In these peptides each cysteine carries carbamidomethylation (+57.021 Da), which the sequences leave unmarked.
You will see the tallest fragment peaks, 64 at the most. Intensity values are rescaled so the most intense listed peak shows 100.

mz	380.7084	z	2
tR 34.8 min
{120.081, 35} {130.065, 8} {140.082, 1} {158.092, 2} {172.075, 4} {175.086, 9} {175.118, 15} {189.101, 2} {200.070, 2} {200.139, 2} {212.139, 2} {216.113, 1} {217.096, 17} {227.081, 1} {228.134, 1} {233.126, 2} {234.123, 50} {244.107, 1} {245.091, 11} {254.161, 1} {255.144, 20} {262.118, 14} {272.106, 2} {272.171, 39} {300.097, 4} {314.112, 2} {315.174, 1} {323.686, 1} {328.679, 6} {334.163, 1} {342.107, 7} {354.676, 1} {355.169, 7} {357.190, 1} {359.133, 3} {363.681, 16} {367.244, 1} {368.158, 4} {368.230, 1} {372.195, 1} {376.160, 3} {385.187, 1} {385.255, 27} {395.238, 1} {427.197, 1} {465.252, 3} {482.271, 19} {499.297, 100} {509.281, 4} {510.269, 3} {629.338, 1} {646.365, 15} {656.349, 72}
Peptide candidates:
* NFNLPR (near certain, 99%)
Mods: none; Chemical formula: C34H53N11O9; Mass error: -0.7 ppm; Neutral mass: 759.402 Da
Peak assignments: [(120.081, "imm(F)"), (158.092, "y1-NH3"), (175.118, "y1"), (200.139, "NL-CO internal"), (228.134, "NL internal"), (234.123, "a2"), (244.107, "b2-H2O"), (245.091, "b2-NH3"), (254.161, "y2-H2O"), (255.144, "y2-NH3"), (262.118, "b2"), (272.171, "y2"), (315.174, "y5-NH3²⁺"), (323.686, "y5²⁺"), (359.133, "b3-NH3"), (367.244, "y3-H2O"), (368.230, "y3-NH3"), (372.195, "prec-NH3²⁺"), (376.160, "b3"), (385.255, "y3"), (482.271, "y4-NH3"), (499.297, "y4"), (629.338, "y5-NH3"), (646.365, "y5")]

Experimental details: The sample analysed here came from Homo sapiens. Proteins were proteolysed with trypsin. Method used for fragmentation: HCD.